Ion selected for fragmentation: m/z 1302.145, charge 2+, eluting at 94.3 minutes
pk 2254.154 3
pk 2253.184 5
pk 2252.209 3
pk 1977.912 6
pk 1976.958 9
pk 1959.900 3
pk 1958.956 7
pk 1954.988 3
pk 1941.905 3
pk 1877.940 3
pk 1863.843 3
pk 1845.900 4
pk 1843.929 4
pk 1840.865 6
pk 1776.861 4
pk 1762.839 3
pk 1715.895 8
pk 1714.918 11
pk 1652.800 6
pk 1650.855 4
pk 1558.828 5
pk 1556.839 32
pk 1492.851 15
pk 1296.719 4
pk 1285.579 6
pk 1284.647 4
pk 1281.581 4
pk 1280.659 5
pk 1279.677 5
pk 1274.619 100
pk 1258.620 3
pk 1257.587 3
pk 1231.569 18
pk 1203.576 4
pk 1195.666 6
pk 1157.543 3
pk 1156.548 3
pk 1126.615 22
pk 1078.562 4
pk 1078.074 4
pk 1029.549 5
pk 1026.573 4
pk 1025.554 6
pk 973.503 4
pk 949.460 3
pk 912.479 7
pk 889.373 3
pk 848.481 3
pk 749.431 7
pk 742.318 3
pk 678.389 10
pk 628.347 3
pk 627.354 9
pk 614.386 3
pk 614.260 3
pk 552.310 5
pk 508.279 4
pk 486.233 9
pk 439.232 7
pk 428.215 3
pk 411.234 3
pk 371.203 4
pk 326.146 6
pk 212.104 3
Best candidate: TVDGMQQEGTPYTGILYAGIM[Oxidation]LTK 90%
Modifications: oxidation on M21; Formula: C114H183N27O38S2; Explained intensity: 24%; Cleavages seen: 10 of 23; Protein match: Trifunctional purine biosynthetic protein adenosine-3 (GART, P22102); Organism: Homo sapiens; Residues the ladder does not order: T1-Q7, G9-T10, P11-Y12, G14-I15, G19-I20, M21-K24
What each peak is:
  508.28 y4
  614.26 b6-H2O
  614.39 y6-CH4SO
  678.39 y6
  742.32 b7-H2O
  749.43 y7
  848.48 y8-CH4SO
  889.37 b8
  912.48 y8
  1025.55 y9
  1195.67 y11
  1279.68 y12-NH3
  1296.72 y12
  1556.84 y14
  1714.92 y16
  1843.93 y17
  1954.99 y18-NH3

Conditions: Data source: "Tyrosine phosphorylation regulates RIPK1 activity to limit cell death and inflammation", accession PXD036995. Species: Homo sapiens. Sample details: strain: HEK293T; material: cells; genotype: overexpression of Flag-tagged human RIPK1; treatment: anti-Flag pull-down of Flag-RIPK1; extract: anti-Flag immunoprecipitate, in-gel tryptic digest. Cleavage enzyme: trypsin. Peptides were fragmented with HCD and the spectra were recorded on Orbitrap Fusion.